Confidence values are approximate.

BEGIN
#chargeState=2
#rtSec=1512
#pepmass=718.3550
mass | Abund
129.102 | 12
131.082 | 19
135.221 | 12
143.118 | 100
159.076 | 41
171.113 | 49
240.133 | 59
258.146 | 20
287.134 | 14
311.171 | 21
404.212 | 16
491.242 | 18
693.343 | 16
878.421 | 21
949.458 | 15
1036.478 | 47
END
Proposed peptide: GISAASAGQTTSGAEK
How sure: 99%
Formula: C57H98N18O25
Monoisotopic mass: 1434.6951 Da
Mass error: +0.3 ppm
Matched intensity: 97%
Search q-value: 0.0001
Order taken from the database: G1-I2, G8-Q9, G13-K16
Fragment matches:
- 129.10: y1-H2O
- 131.08: internal SA-CO
- 143.12: a2
- 159.08: internal SA
- 171.11: b2
- 240.13: b3-H2O
- 258.15: b3
- 287.13: internal GQT
- 311.17: b4-H2O
- 404.21: y4
- 491.24: y5
- 693.34: y7
- 878.42: y9
- 949.46: y10
- 1036.48: y11

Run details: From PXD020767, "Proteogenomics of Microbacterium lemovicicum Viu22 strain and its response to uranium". Organism(s): Microbacterium sp. LEw-1055. Peptides were generated by digestion with trypsin. Measurements were performed with Q Exactive HF as the instrument.